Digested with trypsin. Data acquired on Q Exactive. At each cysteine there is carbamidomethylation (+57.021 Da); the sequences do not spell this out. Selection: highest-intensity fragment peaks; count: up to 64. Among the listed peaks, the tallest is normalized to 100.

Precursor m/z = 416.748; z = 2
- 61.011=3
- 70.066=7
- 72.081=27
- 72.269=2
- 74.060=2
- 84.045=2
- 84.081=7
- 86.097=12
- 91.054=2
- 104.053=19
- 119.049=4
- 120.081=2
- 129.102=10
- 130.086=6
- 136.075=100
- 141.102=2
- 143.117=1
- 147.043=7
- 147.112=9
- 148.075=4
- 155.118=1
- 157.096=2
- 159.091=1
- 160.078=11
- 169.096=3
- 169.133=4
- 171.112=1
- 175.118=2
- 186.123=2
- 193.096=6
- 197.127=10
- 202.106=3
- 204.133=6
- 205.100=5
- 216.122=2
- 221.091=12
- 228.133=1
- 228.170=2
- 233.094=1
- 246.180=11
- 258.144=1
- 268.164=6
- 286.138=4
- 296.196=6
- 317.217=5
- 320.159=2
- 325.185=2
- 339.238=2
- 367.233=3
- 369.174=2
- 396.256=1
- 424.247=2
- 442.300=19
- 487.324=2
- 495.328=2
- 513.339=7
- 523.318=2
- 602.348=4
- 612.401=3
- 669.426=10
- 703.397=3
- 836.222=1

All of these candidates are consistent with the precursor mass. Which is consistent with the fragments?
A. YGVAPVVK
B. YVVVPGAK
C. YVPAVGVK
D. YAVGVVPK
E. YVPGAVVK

Candidate A. The b and y ion matches total 8 for A, 2 for B, 3 for C, 3 for D and 3 for E.

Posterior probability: 0.99
Annotated peaks: 136.075 = imm(Y) | 72.081 = imm(V) | 442.300 = y4+ | 221.091 = b2+ | 246.180 = y2+ | 129.102 = y1-H2O+ | 197.127 = int PV | 669.426 = y7+ | 147.112 = y1+ | 513.339 = y5+ | 70.066 = imm(P) | 84.081 = imm(K-NH3) | 193.096 = a2+ | 268.164 = int VAP | 296.196 = int PVV | 130.086 = y1-NH3+ | 169.133 = int PV-CO | 367.233 = int VAPV | 612.401 = y6+ | 169.096 = int AP | 157.096 = int GV | 325.185 = int GVAP | 320.159 = b3+ | 228.170 = y2-H2O+ | 141.102 = int AP-CO | 171.112 = int VA | 143.117 = int VA-CO | 228.133 = int GVA